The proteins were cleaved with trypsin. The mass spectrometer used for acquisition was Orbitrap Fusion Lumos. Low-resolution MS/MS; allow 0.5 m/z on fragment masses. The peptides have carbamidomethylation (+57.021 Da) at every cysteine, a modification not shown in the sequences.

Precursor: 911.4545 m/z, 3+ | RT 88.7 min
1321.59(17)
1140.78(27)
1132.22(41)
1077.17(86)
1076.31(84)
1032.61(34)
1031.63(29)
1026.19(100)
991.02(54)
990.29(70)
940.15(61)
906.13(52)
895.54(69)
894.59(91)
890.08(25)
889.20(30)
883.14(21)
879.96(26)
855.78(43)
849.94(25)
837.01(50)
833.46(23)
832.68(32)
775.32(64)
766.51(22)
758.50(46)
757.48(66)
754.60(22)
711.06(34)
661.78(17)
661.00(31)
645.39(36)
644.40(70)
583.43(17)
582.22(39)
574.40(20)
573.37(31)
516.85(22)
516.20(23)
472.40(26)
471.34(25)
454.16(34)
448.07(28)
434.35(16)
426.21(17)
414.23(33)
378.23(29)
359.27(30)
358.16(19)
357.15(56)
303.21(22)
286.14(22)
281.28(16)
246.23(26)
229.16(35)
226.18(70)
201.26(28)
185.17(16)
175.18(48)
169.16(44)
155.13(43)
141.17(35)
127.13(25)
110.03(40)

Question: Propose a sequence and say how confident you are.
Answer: PAGPMQTATTLDEVCEHHLATLLAR, probability 99%

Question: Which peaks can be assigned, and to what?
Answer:
110.03,immonium H
141.17,a2
169.16,b2
175.18,y1
226.18,b3
246.23,y2
359.27,y3
448.07,y8^2
454.16,b5
472.40,y4
573.37,y5
582.22,b6
644.40,y6
645.39,y6 iso1
754.60,b21^3 or y20-H2O^3
757.48,y7
775.32,y13^2
832.68,y14^2
855.78,y23^3
879.96,y15-H2O^2
889.20,y15^2
894.59,y8
990.29,y17^2
1031.63,y9
1076.31,y19^2